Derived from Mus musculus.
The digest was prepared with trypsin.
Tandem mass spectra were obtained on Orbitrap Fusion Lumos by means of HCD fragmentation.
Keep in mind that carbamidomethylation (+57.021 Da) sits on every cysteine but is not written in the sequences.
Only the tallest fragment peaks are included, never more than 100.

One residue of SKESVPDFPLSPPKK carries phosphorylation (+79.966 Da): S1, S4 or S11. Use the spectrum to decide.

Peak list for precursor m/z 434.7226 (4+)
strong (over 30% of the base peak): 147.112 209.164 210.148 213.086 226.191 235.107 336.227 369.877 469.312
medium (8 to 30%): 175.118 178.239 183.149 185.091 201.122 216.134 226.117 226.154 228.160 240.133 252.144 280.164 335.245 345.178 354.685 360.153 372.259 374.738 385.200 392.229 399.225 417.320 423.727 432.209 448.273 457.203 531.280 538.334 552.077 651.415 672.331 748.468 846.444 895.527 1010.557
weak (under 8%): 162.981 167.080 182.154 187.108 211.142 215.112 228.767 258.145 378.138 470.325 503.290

The modification resides on S11; written in full, SKESVPDFPLS[Phospho]PPKK. A fit to y7²⁺ at 423.727, b4 at 432.209 and b5 at 531.280 is obtained with S11 and not with S4. Agreement with y7²⁺ at 423.727, b4 at 432.209 and b5 at 531.280 is found for S11 but not for S1.

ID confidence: 99%
Identified fragments:
y1: 147.112
b2: 216.134
b3: 345.178
int. PDF: 360.153
y3: 372.259
y7-H3PO4²⁺: 374.738
y7²⁺: 423.727
b4: 432.209
y8-H3PO4²⁺: 448.273
y4: 469.312
b5: 531.280
y5-H3PO4: 538.334
y6-H3PO4: 651.415
y7-H3PO4: 748.468
y7: 846.444
y9-H3PO4: 1010.557